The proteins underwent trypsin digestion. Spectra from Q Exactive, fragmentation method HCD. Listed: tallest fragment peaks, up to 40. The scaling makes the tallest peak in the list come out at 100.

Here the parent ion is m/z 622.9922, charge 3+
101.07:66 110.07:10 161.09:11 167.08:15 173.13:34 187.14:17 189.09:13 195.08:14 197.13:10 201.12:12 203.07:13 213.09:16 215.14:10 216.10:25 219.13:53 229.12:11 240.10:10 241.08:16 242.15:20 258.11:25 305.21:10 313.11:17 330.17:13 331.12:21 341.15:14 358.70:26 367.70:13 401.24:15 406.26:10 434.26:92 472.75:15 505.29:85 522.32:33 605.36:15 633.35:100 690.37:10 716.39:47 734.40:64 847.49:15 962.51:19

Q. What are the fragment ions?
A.
101.07  imm Q
161.09  int TS-CO
187.14  int TL-CO
189.09  int TS
197.13  int TL-H2O
201.12  y2-H2O+
203.07  int DS
215.14  int TL
216.10  int SQ
219.13  y2+
229.12  int LD
240.10  int QE-H2O
242.15  int QI
258.11  int QE
305.21  whole tag
313.11  int DSQ-H2O
330.17  int TLD
331.12  int DSQ
406.26  a1+
434.26  b1+
505.29  b2+
605.36  a3+
633.35  b3+
690.37  y6+
716.39  b4-H2O+
734.40  b4+
847.49  b5+
962.51  b6+

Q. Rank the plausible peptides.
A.
- (tmtpro)-EAQTLDSQIQETSI, high, 99%

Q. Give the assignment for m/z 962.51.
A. m/z 962.51: b6+, the first 6 residues (EAQTLD), charge 1+.

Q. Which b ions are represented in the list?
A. b1, b2, b3, b4, b5 and b6.

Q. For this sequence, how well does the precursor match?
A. Referenced to the computed m/z of 622.9920, the error is +0.3 ppm.